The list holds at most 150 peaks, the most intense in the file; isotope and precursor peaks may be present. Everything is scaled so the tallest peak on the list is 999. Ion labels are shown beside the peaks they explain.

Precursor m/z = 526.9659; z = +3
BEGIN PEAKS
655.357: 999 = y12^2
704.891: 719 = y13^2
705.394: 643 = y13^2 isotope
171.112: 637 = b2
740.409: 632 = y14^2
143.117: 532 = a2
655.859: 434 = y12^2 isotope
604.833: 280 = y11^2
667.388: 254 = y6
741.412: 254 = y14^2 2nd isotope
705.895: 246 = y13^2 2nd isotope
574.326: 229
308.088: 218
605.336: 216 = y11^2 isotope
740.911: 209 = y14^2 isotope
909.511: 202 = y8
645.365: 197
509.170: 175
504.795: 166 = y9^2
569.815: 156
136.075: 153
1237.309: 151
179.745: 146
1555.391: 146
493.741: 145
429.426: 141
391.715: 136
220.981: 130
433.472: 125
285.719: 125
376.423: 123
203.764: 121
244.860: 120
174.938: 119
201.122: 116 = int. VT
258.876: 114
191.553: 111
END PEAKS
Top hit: VAVTAEVLEHTKGPK (99%)
Modified residues: none | Calculated mass: 1577.8777 Da | Error: -1.2 ppm | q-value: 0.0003 | From protein: Large ribosomal subunit protein bL21 (rplU, A0R151) | Residues: 58-72 | Organism: Mycolicibacterium smegmatis | Observed mass: 1577.876 Da

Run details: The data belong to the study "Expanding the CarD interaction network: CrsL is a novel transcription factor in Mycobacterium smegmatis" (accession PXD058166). The sample originates from Mycolicibacterium smegmatis. Conditions of this sample: material: cells; genotype: wild type (untagged); time: stationary phase (24 h); medium: Middlebrook 7H9 with 0.2% glycerol and 0.05% Tween 80; extract: anti-FLAG immunoprecipitation eluate. Proteolytic enzyme: trypsin. Spectra were recorded on Orbitrap Fusion Lumos using HCD fragmentation.